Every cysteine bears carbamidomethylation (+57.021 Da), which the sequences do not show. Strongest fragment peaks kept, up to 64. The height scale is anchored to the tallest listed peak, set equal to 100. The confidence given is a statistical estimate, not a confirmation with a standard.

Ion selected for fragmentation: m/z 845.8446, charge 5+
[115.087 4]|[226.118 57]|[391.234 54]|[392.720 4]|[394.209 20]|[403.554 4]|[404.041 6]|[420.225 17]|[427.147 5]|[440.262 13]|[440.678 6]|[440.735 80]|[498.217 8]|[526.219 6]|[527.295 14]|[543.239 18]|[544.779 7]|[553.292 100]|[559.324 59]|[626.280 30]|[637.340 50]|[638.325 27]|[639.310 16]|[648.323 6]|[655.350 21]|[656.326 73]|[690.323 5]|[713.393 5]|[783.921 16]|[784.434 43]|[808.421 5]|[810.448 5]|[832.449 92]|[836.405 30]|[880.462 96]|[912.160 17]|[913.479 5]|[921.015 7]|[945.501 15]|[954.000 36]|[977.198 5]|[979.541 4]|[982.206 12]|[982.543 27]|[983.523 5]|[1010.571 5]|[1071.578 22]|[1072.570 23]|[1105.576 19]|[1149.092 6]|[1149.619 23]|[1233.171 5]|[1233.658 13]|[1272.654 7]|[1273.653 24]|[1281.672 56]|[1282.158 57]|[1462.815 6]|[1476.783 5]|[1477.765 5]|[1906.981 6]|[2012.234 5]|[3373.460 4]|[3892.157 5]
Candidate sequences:
- QAEDVLPPTSDQPLPDTKPLPPPQPPPVPAPQPQQSPAPR, 90%
Monoisotopic mass: 4224.1855 Da; Protein: Mediator of RNA polymerase II transcription subunit 9 (MED9, Q9NWA0); Organism: Homo sapiens; Observed mass: 4224.187 Da; Order not fixed by the main ion series: Q1-V5, P7-Q12, P13-L14, P15-Q24, P26-V28, P29-A30, P31-Q32, P33-Q34, P37-R40
Assignments:
y4: 440.262
y5: 527.295
y6: 655.350
y8: 880.462
y8^2: 440.735
y10: 1105.576
y10^2: 553.292
y12: 1273.653
y12^2: 637.340
y15^2: 783.921
y16^2: 832.449
y26^3: 912.160
y28^3: 982.206
b5: 543.239
b6: 656.326
b24^2: 1281.672
b28^2: 1476.783
y10-NH3^2: 544.779
b4-NH3: 427.147
b5-NH3: 526.219
b24-H2O^2: 1272.654
internal-QP: 226.118
internal-PPPV: 391.234
internal-PAPQ: 394.209
internal-PPPQ: 420.225
internal-PPTSD: 498.217
internal-PPPVPA: 559.324
internal-PPTSDQ: 626.280
y28^3 M+1: 982.543

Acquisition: The specimen is from Homo sapiens. The proteins had been digested by trypsin. Frag. method: HCD.